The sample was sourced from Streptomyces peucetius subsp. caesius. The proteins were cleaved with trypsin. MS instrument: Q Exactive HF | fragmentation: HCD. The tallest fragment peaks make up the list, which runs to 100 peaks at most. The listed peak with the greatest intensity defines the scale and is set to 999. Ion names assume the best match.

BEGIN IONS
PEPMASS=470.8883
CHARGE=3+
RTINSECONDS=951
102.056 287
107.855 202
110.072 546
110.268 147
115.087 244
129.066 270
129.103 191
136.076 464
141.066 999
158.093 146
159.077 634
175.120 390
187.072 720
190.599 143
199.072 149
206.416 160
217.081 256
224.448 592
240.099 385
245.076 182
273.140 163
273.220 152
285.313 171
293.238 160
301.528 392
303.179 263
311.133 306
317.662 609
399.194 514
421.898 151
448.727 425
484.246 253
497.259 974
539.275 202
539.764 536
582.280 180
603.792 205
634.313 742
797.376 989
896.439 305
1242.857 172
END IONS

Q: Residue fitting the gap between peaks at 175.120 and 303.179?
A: gap=128.059; residue=glutamine (Q); residue mass=128.059

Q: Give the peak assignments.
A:
175.120  y1
303.179  y2
497.259  y4
634.313  y5
317.662  y5++
797.376  y6
399.194  y6++
896.439  y7
448.727  y7++
484.246  y8++
187.072  b2
158.093  y1-NH3
539.764  y9-NH3++
603.792  y10-H2O++
159.077  a2
217.081  int(DE-CO)
245.076  int(DE)
102.056  Imm-E
110.072  Imm-H
136.076  Imm-Y

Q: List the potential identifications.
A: ADEQAVYHGHQR [99%]

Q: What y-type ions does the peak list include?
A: y1, y2, y4, y5, y6, y7 and y8.